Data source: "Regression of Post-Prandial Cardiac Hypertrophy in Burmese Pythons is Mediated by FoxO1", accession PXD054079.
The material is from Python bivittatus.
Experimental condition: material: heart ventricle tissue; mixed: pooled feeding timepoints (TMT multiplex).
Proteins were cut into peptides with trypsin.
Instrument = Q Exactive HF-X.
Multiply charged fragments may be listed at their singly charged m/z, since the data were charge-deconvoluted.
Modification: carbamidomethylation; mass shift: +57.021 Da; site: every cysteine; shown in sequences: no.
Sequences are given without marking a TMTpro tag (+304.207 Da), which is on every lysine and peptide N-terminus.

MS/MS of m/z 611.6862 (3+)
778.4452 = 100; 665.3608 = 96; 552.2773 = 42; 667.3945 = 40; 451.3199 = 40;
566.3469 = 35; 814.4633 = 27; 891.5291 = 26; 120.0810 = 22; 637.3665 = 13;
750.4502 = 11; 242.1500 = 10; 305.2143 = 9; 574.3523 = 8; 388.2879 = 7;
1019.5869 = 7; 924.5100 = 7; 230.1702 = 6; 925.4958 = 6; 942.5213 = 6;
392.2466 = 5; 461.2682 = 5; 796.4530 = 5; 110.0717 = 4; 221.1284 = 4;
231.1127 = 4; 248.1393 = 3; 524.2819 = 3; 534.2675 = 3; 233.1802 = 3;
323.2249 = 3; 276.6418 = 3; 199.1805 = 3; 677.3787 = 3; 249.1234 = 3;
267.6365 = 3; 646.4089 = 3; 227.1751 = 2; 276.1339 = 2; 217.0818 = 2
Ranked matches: {"SCLLLQFTDK": "confident, 99%"}
PTMs: only the fixed ones
Formula: C70[13C]14H139N15[15N]4O23S
Monoisotopic mass: 1832.0363 Da
Error: +0.3 ppm
Explained intensity: 92%
Backbone bonds with an ion: 9 of 9
Observed mass: 1832.037 Da
Residues whose order the peaks leave open: none
Fragment assignments: [(120.0810, "immonium F"), (199.1805, "int LL-CO"), (217.0818, "int TD"), (221.1284, "int FT-CO"), (227.1751, "int LL"), (231.1127, "int FT-H2O"), (242.1500, "int LQ"), (248.1393, "int QF-CO"), (249.1234, "int FT"), (276.1339, "int QF"), (305.2143, "whole tag"), (392.2466, "b1"), (451.3199, "y1"), (524.2819, "a2"), (534.2675, "b2-H2O"), (552.2773, "b2"), (566.3469, "y2"), (637.3665, "a3"), (665.3608, "b3"), (667.3945, "y3"), (750.4502, "a4"), (778.4452, "b4"), (796.4530, "y4-H2O"), (814.4633, "y4"), (891.5291, "b5"), (924.5100, "y5-H2O"), (925.4958, "y5-NH3"), (942.5213, "y5"), (1019.5869, "b6")]